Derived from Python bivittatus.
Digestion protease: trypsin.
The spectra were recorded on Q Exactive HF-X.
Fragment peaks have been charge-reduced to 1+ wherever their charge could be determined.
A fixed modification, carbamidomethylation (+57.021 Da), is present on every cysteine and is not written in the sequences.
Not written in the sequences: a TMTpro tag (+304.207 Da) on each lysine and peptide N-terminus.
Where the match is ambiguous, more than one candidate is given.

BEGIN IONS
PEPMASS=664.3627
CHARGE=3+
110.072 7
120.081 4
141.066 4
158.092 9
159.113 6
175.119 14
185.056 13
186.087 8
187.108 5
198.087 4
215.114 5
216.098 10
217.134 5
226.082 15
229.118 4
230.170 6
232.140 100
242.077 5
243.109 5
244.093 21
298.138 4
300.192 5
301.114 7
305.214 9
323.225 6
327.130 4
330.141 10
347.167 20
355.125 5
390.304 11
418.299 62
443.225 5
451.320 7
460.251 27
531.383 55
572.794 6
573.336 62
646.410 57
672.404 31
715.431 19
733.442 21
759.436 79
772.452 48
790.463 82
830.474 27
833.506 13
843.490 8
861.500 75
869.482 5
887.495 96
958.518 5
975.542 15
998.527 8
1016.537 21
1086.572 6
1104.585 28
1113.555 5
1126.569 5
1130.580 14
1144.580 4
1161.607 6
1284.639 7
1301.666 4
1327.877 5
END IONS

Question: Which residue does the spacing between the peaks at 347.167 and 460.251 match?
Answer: They sit 113.084 apart, and that matches leucine or isoleucine (L/I) (residue mass 113.084).

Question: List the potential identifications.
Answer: LIDSGANEGASVLLDGR
Probability: 99%
Not ruled out: -

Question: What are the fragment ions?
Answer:
y_1-NH3	158.092
int. SV-CO	159.113
y_1	175.119
int. AN	186.087
int. SV	187.108
int. SGA-H2O	198.087
y_2-NH3	215.114
int. SGA	216.098
int. NE-H2O	226.082
int. ID	229.118
y_2	232.140
int. GAN	243.109
int. NE	244.093
int. SVL	300.192
int. NEG	301.114
whole tag	305.214
y_3-NH3	330.141
y_3	347.167
a_1	390.304
b_1	418.299
y_4-NH3	443.225
y_4	460.251
b_2	531.383
y_5	573.336
b_3	646.410
y_6	672.404
b_4-H2O	715.431
b_4	733.442
y_7	759.436
b_5-H2O	772.452
b_5	790.463
y_8	830.474
a_6	833.506
b_6-H2O	843.490
b_6	861.500
y_9-H2O	869.482
y_9	887.495
b_7-NH3	958.518
b_7	975.542
y_10-H2O	998.527
y_10	1016.537
b_8-H2O	1086.572
b_8	1104.585
y_11-NH3	1113.555
y_11	1130.580
b_9-NH3	1144.580
b_9	1161.607
b_11-H2O	1301.666

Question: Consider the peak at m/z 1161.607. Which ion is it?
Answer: m/z 1161.607 is labelled b_9, which refers to the first 9 residues (LIDSGANEG), charge 1+.

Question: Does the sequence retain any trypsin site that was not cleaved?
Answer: There are none.

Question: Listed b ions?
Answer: b1, b2, b3, b4, b5, b6, b7, b8 and b9.